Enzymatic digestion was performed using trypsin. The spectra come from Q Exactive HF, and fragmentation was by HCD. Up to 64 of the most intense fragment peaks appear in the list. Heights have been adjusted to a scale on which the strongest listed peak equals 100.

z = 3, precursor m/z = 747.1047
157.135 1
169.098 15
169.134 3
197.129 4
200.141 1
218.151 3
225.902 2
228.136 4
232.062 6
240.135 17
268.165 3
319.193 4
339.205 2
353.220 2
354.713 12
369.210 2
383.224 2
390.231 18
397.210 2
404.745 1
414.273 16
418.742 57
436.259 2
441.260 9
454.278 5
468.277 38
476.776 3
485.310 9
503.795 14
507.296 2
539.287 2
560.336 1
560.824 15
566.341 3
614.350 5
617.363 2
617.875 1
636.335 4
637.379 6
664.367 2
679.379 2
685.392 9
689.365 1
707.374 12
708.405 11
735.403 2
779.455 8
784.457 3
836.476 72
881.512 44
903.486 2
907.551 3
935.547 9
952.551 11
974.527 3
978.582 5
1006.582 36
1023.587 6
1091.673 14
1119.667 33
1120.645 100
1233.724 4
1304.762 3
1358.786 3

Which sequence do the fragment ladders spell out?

The neutral mass calculated from the precursor m/z 747.1047 and charge 3+ is 2238.292 Da.

y ladder from the C-terminus, baseline water + proton = 19.018:
y2 218.151: +199.133 = a gap, perhaps A + K
y4 414.273: +196.122 = a gap, perhaps P + V
y5 485.310: +71.037 = A
y6 614.350: +129.040 = E
y7 685.392: +71.042 = A
y8 784.457: +99.065 = V
y9 881.512: +97.055 = P
y10 952.551: +71.039 = A
y11 1023.587: +71.036 = A
y12 1120.645: +97.058 = P
y13 1233.724: +113.079 = L/I
y14 1304.762: +71.038 = A
Whole peptide (MH+) minus the last y ion: 934.54 = an unread stretch

b-ion series, N-terminus onward, starting at 1.007 (a proton):
b? 566.341: +565.334 = an unread stretch
b? 637.379: +71.038 = A
b? 779.455: +142.076 = possibly A + A
b? 836.476: +57.021 = G
b? 935.547: +99.071 = V
b? 1006.582: +71.035 = A
b? 1119.667: +113.085 = L/I
b? 1358.786: +239.119 = an unread stretch

These steps get as far as {565.334}A{142.076}GVALPAAPVAEA{196.122}{199.133}, leaving the gaps open. L is written for L/I.

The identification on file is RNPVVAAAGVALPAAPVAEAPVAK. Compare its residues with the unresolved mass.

565.334 Da is RNPVV, whose residues add up to 565.334.
142.076 Da is AA, whose residues add up to 142.074.
196.122 Da is PV, whose residues add up to 196.121.
199.133 Da is AK, whose residues add up to 199.132.
The whole peptide comes to 2238.285 Da, against 2238.292 measured.

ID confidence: very high
Assigned peaks: 218.151 = y2 +AK, 414.273 = y4 +PV, 485.310 = y5 +A, 614.350 = y6 +E, 685.392 = y7 +A, 784.457 = y8 +V, 881.512 = y9 +P, 441.260 = y9^2+, 952.551 = y10 +A, 476.776 = y10^2+, 1023.587 = y11 +A, 1120.645 = y12 +P, 560.824 = y12^2+, 1233.724 = y13 +L, 617.363 = y13^2+, 1304.762 = y14 +A, 566.341 = b5, 637.379 = b6 +A, 319.193 = b6^2+, 354.713 = b7^2+ +A, 779.455 = b8 +A, 390.231 = b8^2+, 836.476 = b9 +G, 418.742 = b9^2+, 935.547 = b10 +V, 468.277 = b10^2+, 1006.582 = b11 +A, 503.795 = b11^2+, 1119.667 = b12 +L, 560.336 = b12^2+, 1358.786 = b15 +PAA, 200.141 = y2-18, 907.551 = a10, 978.582 = a11, 1091.673 = a12, 169.098 = int(PA), 169.134 = int(PV-28), 197.129 = int(PV), 228.136 = int(AGV), 240.135 = int(PAA), 268.165 = int(APV), 339.205 = int(AAPV), 353.220 = int(ALPA), 397.210 = int(PVAE), 436.259 = int(PAAPV), 507.296 = int(PAAPVA)